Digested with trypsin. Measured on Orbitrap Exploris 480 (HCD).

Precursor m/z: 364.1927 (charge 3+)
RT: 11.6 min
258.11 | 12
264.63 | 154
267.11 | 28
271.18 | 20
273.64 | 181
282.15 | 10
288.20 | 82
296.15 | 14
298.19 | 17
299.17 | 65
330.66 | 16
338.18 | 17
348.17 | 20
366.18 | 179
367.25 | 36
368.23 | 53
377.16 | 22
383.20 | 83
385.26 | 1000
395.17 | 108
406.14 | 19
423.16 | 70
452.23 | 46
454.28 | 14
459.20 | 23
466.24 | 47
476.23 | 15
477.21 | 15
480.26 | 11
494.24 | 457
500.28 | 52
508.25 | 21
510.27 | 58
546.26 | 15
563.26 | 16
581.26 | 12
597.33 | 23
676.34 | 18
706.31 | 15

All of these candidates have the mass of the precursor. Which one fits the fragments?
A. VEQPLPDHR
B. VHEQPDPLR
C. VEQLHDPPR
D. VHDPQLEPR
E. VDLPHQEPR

It is B, VHEQPDPLR.

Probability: 0.99
Ions assigned: y2 at 288.20, y3 at 385.26, y4 at 500.28, y5 at 597.33, y5++ at 299.17, b3 at 366.18, b4 at 494.24, b5++ at 296.15, b6 at 706.31, y2-NH3 at 271.18, y3-H2O at 367.25, y3-NH3 at 368.23, b3-H2O at 348.17, b4-H2O at 476.23, b4-NH3 at 477.21, a3 at 338.18, a4 at 466.24, int. EQ at 258.11, int. HE at 267.11, int. HEQ-H2O at 377.16, int. HEQ at 395.17